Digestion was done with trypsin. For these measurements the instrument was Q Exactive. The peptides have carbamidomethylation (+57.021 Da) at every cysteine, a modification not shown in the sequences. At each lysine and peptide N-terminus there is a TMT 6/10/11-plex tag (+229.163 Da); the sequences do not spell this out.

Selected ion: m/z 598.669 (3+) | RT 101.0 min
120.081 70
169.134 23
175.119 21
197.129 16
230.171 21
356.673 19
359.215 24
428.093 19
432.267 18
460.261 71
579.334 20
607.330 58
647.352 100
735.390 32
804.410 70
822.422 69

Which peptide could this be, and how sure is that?
ETFQSIVLPVFER
Certainty: 99%
Alternatives: n/a

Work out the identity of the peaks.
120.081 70 immonium F
169.134 23 int PV-CO
175.119 21 y1
197.129 16 int PV
230.171 21 tag ion
356.673 19 unknown
359.215 24 b1
428.093 19 unknown
432.267 18 a2
460.261 71 b2
579.334 20 a3
607.330 58 b3
647.352 100 y5
735.390 32 b4
804.410 70 b5-H2O
822.422 69 b5